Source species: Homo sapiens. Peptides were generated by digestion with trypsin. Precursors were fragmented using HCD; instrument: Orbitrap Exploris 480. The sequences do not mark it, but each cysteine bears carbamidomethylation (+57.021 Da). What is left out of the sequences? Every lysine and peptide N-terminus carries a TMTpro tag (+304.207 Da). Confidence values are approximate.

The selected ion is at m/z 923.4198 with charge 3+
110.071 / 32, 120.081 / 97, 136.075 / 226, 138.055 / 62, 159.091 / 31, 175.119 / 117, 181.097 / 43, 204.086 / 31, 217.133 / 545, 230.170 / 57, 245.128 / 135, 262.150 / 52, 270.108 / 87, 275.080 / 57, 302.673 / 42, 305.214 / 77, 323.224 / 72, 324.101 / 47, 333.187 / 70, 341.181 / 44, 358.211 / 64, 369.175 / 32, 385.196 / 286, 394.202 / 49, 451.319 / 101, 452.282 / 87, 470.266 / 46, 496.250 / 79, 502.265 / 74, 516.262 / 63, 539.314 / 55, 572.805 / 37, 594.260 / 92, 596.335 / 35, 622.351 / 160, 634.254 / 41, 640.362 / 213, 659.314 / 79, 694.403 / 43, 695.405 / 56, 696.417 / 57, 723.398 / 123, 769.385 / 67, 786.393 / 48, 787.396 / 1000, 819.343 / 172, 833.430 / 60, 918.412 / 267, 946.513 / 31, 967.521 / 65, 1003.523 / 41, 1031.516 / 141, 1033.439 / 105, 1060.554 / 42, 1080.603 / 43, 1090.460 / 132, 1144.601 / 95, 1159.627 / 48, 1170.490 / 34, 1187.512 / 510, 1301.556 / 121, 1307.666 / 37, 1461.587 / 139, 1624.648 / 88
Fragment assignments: 175.119 [y(1) +R], 262.150 [y(2) +S], 333.187 [y(3) +A], 496.250 [y(4) +Y], 659.314 [y(5) +Y], 819.343 [y(6) +C], 918.412 [y(7) +V], 1033.439 [y(8) +D], 1090.460 [y(9) +G], 1187.512 [y(10) +P], 594.260 [y(10)++], 1301.556 [y(11) +N], 1461.587 [y(12) +C], 1624.648 [y(13) +Y], 452.282 [b(1) +F], 539.314 [b(2) +S], 640.362 [b(3) +T], 787.396 [b(4) +M[Oxidation]], 1031.516 [b(6) +PF], 1144.601 [b(7) +L], 1307.666 [b(8) +Y], 1170.490 [y(10)-NH3], 622.351 [b(3)-H2O], 723.398 [b(4)-CH4SO], 769.385 [b(4)-H2O], 967.521 [b(6)-CH4SO], 1080.603 [b(7)-CH4SO], 1003.523 [a(6)], 217.133 [internal-PF-CO], 245.128 [internal-PF], 270.108 [internal-PGD], 275.080 [internal-CN], 324.101 [internal-YC], 358.211 [internal-PFL], 369.175 [internal-PGDV], 120.081 [F immonium], 136.075 [Y immonium], 305.214 [intact tag]
Top candidate: FSTM[Oxidation]PFLYCNPGDVCYYASR
Match confidence: 0.99
Modified residues: oxidation on M4; Precursor error: -1.1 ppm; Share of listed intensity explained: 78%; Cleavages seen: 18 of 19; From protein: Collagen alpha-2(IV) chain (COL4A2, P08572); Protein positions: 1541-1560; Stretches of unproven order: P5-F6